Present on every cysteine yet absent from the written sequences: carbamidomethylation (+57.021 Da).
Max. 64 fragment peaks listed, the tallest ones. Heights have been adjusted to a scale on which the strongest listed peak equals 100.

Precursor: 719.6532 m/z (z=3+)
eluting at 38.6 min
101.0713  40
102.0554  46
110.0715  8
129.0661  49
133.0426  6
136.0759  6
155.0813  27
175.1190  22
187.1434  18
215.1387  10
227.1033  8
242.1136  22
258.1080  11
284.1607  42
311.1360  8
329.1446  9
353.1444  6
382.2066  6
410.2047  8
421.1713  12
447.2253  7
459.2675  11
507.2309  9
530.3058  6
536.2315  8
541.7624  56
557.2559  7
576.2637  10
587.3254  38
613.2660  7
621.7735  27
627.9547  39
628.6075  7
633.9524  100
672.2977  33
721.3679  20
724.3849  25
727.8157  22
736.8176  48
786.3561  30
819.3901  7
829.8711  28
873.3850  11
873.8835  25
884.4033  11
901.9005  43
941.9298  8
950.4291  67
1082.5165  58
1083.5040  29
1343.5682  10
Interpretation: GAEPGSSVETCPTCHGAGQVR
Probability: 99%
Modified residues: only the fixed ones
Chemical formula: C85H137N29O33S2
Share of listed intensity explained: 74%
Order taken from the database: G1-A2, P12-C14, G18-V20
Annotated peaks:
101.0713  40 a2
102.0554  46 imm E
110.0715  8 imm H
129.0661  49 b2
133.0426  6 imm C(cam)
136.0759  6 none
155.0813  27 int(PG)
175.1190  22 y1
187.1434  18 none
215.1387  10 none
227.1033  8 int(EP)
242.1136  22 int(PGS)
258.1080  11 b3
284.1607  42 none
311.1360  8 none
329.1446  9 int(PGSS)
353.1444  6 none
382.2066  6 none
410.2047  8 none
421.1713  12 none
447.2253  7 none
459.2675  11 y4
507.2309  9 none
530.3058  6 y5
536.2315  8 none
541.7624  56 y10^2
557.2559  7 int(PGSSVE)
576.2637  10 none
587.3254  38 y6
613.2660  7 y11-NH3^2
621.7735  27 y11^2
627.9547  39 none
628.6075  7 none
633.9524  100 y18^3
672.2977  33 y12^2
721.3679  20 none
724.3849  25 y7
727.8157  22 y13-H2O^2
736.8176  48 y13^2
786.3561  30 y14^2
819.3901  7 none
829.8711  28 y15^2
873.3850  11 y16^2
873.8835  25 none
884.4033  11 none
901.9005  43 y17^2
941.9298  8 none
950.4291  67 y18^2
1082.5165  58 y10
1083.5040  29 none
1343.5682  10 none

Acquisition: Enzyme used for proteolysis: trypsin. Instrument: Q Exactive HF, HCD.